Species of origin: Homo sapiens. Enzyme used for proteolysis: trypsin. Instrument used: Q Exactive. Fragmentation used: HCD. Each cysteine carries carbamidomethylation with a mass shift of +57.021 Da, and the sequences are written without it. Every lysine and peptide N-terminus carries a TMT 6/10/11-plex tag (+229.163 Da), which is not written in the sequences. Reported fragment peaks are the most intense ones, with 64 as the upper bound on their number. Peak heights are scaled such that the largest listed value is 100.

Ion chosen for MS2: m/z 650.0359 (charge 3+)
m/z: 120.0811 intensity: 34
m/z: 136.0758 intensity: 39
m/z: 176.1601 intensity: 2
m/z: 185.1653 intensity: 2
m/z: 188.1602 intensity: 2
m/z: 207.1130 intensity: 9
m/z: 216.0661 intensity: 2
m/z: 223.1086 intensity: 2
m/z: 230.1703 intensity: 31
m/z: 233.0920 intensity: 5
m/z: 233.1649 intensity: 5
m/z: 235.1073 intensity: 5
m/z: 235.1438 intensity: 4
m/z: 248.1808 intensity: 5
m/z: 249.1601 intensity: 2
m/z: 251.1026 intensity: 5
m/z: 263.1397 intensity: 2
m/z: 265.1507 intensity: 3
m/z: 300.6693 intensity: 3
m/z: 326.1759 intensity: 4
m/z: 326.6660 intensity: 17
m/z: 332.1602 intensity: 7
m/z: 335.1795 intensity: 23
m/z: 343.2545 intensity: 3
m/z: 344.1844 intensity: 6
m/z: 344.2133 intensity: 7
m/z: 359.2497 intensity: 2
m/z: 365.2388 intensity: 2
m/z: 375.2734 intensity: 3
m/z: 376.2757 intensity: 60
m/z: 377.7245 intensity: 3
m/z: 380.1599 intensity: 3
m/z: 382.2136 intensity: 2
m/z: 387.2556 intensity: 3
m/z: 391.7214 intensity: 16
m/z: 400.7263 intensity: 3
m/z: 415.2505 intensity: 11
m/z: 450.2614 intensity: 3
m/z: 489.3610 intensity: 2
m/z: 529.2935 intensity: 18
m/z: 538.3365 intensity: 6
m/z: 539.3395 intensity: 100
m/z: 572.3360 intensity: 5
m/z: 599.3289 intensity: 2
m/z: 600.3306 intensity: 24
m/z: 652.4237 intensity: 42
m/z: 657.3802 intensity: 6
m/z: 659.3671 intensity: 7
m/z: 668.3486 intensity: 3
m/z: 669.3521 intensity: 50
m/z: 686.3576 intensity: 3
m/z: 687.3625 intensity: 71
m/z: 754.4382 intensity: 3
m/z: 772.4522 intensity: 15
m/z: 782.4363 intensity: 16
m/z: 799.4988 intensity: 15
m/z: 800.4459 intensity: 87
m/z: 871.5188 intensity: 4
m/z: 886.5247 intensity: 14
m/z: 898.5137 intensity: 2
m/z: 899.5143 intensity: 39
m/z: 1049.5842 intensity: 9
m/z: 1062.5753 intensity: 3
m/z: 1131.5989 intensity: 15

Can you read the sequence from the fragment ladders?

Precursor m/z 650.0359 at 3+ works out to 1947.086 Da neutral mass.

y ions read from the C-terminal end; the starting point is water plus a proton (19.018):
y1 376.2757: +357.2579 = K(+229.16)
y2 539.3395: +163.0638 = Y
y3 652.4237: +113.0842 = L/I
y4 799.4988: +147.0751 = F
y5 886.5247: +87.0259 = S
y6 1049.5842: +163.0595 = Y
Difference between MH+ and the last y ion: 898.51 = unidentified residues

b series | from N-terminus | start H+ (1.007):
b1 344.2133: +343.2060 = N with the terminal +229.16
b2 415.2505: +71.0372 = A
b3 529.2935: +114.0430 = N
b4 600.3306: +71.0371 = A
b5 687.3625: +87.0319 = S
b6 800.4459: +113.0834 = L/I
b7 899.5143: +99.0684 = V
b8 1062.5753: +163.0610 = Y

The peptide that matches is NANASLVYSFLYK, with a calculated mass of 1947.087 Da. The steps do not tell L from I, so the letters chosen there are not shown by the ladders.

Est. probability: 0.99
Peak labels:
539.3395  y2
800.4459  b6
687.3625  b5
376.2757  y1
669.3521  b5-H2O
652.4237  y3
136.0758  imm. Y
899.5143  b7
120.0811  imm. F
230.1703  whole tag
600.3306  b4
529.2935  b3
782.4363  b6-H2O
772.4522  a6
1131.5989  b9-H2O
799.4988  y4
886.5247  y5
415.2505  b2
207.1130  internal-SF-CO
1049.5842  y6
659.3671  a5
344.2133  b1
235.1073  internal-SF
251.1026  internal-YS
233.0920  internal-YS-H2O
572.3360  a4
871.5188  a7
235.1438  internal-VY-CO
1062.5753  b8
387.2556  a2
263.1397  internal-VY
223.1086  internal-YS-CO
359.2497  y1-NH3